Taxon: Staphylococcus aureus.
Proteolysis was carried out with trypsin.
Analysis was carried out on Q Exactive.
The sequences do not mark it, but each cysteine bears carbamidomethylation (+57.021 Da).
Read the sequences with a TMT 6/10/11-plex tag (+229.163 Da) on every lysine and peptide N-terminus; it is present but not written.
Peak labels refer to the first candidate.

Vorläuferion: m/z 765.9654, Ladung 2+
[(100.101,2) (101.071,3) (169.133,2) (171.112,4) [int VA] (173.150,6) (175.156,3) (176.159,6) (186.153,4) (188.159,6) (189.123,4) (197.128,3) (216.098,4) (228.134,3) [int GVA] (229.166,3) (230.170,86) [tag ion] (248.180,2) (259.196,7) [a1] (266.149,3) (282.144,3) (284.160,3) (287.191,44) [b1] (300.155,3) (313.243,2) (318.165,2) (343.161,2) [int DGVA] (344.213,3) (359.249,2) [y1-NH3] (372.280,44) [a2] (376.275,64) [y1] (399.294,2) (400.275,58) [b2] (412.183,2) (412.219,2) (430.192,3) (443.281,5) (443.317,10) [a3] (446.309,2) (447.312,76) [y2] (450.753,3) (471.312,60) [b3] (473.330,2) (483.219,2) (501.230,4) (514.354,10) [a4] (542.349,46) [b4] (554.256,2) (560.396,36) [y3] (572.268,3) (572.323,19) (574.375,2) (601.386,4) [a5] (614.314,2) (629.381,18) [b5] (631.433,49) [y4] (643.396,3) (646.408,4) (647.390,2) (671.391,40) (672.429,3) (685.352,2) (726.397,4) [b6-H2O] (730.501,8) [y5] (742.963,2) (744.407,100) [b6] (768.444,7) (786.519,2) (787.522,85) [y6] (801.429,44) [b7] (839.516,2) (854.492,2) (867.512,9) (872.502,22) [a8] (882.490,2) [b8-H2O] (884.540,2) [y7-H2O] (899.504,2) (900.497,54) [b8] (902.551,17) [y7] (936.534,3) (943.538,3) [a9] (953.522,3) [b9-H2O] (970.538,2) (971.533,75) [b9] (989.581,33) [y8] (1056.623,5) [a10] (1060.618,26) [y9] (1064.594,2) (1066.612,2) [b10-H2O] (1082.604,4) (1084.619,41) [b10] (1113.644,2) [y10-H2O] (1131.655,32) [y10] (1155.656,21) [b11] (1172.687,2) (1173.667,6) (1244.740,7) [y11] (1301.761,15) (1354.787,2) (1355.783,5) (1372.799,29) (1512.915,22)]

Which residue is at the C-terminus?
Lysine [K].

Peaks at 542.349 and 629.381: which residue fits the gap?
gap=87.032; residue=serine (S); residue mass=87.032

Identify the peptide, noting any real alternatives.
{"GIAASDGVAIAK": "near certain"}

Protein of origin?
Phosphoenolpyruvate-protein phosphotransferase (ptsI, P51183), residues 7 to 18 (shared; other genes: 4).

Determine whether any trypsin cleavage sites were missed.
Zero.